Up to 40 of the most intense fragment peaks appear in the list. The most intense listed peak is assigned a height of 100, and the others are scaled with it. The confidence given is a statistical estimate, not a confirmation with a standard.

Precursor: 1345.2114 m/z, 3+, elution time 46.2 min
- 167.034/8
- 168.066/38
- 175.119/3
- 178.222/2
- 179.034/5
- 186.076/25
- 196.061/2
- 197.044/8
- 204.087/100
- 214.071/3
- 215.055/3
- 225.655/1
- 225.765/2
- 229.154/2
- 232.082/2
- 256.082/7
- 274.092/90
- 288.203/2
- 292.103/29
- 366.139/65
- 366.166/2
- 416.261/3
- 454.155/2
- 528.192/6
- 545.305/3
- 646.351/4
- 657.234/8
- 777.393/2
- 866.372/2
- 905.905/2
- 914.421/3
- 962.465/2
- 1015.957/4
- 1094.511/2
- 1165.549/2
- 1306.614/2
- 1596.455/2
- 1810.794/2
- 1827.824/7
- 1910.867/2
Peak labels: 175.12 (y1 +R), 288.20 (y2 +I), 416.26 (y3 +Q), 545.31 (y4 +E), 646.35 (y5 +T), 777.39 (y6 +M), 962.47 (y8 +AN), 1306.61 (y11 +C[Carbamidomethyl]AL), 866.37 (b8), 168.07 (ox HexNAc-2H2O), 186.08 (ox HexNAc-H2O), 204.09 (ox HexNAc), 274.09 (ox NeuAc-H2O), 292.10 (ox NeuAc), 366.14 (ox HexHexNAc), 528.19 (ox Hex2HexNAc), 657.23 (ox HexHexNAcNeuAc), 914.42 (Y0(2+)), 1015.96 (Y1(2+)), 1827.82 (Y0)
Call: GTFTDC[Carbamidomethyl]ALAN[Glycan:HexNAc4Hex5NeuAc2]MTEQIR via the M+1 peak [very likely]
Modified residues: carbamidomethylation on C6 and an N-glycan of composition HexNAc4Hex5NeuAc2 on N10 | Elemental formula: C159H258N28O88S2 | Calculated monoisotopic mass: 4031.6016 Da | Matched intensity: 87% | Bonds covered: 8 of 15 | Protein: Collagen alpha-2(VI) chain (COL6A2, P12110) | Protein positions: 131-146 | Residues the ladder does not order: G1-D5, C6-L8, A9-N10

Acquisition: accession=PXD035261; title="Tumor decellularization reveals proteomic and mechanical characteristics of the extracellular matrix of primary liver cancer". The sample comes from Homo sapiens. Cleaved with trypsin. Peptides were fragmented with HCD and the spectra were recorded on Orbitrap Fusion Lumos.